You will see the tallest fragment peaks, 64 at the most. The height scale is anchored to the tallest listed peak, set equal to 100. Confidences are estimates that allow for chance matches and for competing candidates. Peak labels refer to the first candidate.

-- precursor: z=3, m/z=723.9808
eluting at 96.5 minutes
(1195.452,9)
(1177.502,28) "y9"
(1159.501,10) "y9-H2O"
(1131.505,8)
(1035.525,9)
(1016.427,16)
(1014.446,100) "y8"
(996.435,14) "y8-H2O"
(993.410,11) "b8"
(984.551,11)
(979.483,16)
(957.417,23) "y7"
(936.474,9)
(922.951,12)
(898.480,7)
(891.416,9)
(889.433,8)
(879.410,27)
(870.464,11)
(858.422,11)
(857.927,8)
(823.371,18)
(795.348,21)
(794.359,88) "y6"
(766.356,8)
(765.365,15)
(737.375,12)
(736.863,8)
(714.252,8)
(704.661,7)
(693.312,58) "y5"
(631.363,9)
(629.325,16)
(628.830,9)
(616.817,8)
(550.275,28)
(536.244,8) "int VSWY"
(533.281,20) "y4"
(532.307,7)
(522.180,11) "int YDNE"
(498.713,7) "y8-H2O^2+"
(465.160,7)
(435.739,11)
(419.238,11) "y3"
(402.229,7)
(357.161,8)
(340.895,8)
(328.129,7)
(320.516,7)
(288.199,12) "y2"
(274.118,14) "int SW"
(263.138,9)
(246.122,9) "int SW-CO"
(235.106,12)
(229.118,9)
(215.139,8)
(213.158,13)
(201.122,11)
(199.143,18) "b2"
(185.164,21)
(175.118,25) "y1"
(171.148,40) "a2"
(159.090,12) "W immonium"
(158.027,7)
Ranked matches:
#1 VVSWYDNEYGYTC[+57.0215]NMLR - 0.90
PTMs: carbamidomethylation on C13 | Calculated monoisotopic mass: 2168.9296 Da | Precursor mass error: -4.1 ppm | Bond coverage: 10 of 16 | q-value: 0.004 | Protein: Glyceraldehyde-3-phosphate dehydrogenase (gap, A0A9E4N6D2) | Order not fixed by the main ion series: S3-E8

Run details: Metaproteomic study of gill tissue from the lucinid clam Loripes orbiculatus collected in intertidal seagrass meadows at two sites, characterising the sulfur-oxidizing symbiont and a novel intracellular Shewanella symbiont. Twenty specimens (10 per site) were analysed. Conditions of this sample: organism: Loripes orbiculatus with symbionts (Candidatus Thiodiazotropha taylori, Shewanella sp.); material: gill tissue; setting: intertidal seagrass sediment. The proteins underwent trypsin digestion. Instrument used: Q Exactive HF. Fragmentation used: HCD.